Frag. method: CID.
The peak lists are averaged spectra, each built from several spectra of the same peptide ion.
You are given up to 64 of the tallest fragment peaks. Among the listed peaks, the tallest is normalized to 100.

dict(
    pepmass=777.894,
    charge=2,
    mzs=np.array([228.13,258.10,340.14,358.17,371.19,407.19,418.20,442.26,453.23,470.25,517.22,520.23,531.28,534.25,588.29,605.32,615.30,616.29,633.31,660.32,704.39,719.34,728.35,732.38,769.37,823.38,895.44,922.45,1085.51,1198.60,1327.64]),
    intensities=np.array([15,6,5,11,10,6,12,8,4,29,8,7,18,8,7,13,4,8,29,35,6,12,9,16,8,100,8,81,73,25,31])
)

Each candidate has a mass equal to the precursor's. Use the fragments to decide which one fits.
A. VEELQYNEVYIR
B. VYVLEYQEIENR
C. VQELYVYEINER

(C)
Counting the matched b and y ions gives 2 for A, 5 for B and 14 for C.

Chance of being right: 99%
Annotation:
b2	228.13
QE internal	258.10
b3-NH3	340.14
QEL internal	371.19
y3	418.20
a4	442.26
b4-NH3	453.23
b4	470.25
YEIN internal	520.23
y4	531.28
y8-H2O²⁺	534.25
a5	605.32
b5-H2O	615.30
b5-NH3	616.29
b5	633.31
y5	660.32
a6	704.39
y11-H2O²⁺	719.34
y11²⁺	728.35
b6	732.38
precursor-NH3²⁺	769.37
y6	823.38
b7	895.44
y7	922.45
y8	1085.51
y9	1198.60
y10	1327.64